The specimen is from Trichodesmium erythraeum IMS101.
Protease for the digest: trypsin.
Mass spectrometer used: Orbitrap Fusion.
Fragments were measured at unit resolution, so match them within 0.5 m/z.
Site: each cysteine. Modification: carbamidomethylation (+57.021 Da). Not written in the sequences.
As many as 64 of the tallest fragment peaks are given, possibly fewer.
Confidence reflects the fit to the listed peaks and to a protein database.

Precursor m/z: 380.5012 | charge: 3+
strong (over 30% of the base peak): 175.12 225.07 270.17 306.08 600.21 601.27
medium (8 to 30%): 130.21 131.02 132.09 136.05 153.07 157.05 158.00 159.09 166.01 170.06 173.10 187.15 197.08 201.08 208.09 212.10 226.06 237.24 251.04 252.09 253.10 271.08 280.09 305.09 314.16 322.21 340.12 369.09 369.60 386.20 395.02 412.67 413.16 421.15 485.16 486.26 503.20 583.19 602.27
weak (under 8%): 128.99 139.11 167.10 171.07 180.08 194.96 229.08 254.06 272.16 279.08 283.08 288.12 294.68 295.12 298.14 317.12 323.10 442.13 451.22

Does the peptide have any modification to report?
No, none to report.

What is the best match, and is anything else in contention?
  EWSHDYFR, probability 0.99

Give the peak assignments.
136.05 (imm(Y)), 159.09 (imm(W)), 175.12 (y1), 288.12 (a2), 298.14 (b2-H2O), 322.21 (y2), 369.09 (y5++), 412.67 (y6++), 485.16 (y3), 600.21 (y4)

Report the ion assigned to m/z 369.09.
m/z 369.09 represents y5++, namely the last 5 residues (HDYFR), charge 2+.